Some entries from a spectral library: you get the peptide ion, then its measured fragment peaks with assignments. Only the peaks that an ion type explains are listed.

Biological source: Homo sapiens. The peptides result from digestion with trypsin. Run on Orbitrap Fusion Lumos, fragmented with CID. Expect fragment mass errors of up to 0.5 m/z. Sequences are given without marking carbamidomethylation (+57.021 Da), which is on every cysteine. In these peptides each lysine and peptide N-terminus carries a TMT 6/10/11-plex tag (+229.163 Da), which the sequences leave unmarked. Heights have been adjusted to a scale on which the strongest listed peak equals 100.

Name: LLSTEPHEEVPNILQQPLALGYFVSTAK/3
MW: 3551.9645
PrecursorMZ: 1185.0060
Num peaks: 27
633.38 11 b9^2+
635.26 10 y4
682.67 10 b10^2+
734.31 9 y5
773.34 18 b5
844.96 21 b13^2+
881.41 13 y6
901.89 16 b14^2+
965.68 39 b15^2+
1029.66 100 b16^2+
1044.43 12 y7
1045.49 9 y7 13C
1095.25 24 y18^2+
1101.44 40 y8
1134.75 21 b18^2+
1136.63 24 b8
1214.53 16 y9
1215.53 13 y9 13C
1227.06 46 b20^2+
1265.55 10 b9
1285.54 11 y10
1286.58 10 y10 13C
1364.58 47 b10
1365.54 38 b10 13C
1495.68 55 y12
1606.26 12 y27^2+
1623.66 11 y13
Posterior probability: 0.99